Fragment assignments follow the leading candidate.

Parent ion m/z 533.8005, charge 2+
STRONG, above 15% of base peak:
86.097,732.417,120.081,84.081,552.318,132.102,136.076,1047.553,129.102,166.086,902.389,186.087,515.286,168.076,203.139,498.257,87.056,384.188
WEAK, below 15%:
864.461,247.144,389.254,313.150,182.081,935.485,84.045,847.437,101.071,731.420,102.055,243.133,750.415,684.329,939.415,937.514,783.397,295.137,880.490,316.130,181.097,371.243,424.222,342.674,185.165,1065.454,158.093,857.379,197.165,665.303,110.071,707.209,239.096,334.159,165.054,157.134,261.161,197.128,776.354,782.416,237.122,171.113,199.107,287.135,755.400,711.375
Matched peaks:
132.102	y1
203.139	y2
515.286	y5
389.254	b3
552.318	b4
750.415	b6
864.461	b7
498.257	y5-17
371.243	b3-18
847.437	b7-17
424.222	b7-17^2
158.093	int NA-28
171.113	int PT-28
181.097	int PT-18
186.087	int NA
199.107	int PT
261.161	int FL
287.135	int TNA
295.137	int PTN-18
313.150	int PTN
384.188	int PTNA
84.081	immonium K-17
86.097	immonium L/I
87.056	immonium N
120.081	immonium F
136.076	immonium Y
Best match: KFLYPTNAL - 0.99
Mods: none; Chemical formula: C52H79N11O13; Error: +0.5 ppm; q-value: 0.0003; Protein: CDK5 and ABL1 enzyme substrate 2 (CABLES2, Q9BTV7); Precursor neutral mass: 1065.586 Da; Order not fixed by the main ion series: K1-L3, P5-T6

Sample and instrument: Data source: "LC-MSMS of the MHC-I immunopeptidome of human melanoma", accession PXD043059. Organism: Homo sapiens. Sample conditions: extract: MHC class I immunoprecipitated peptides. These peptides were analyzed without prior protease digestion. MS instrument: orbitrap.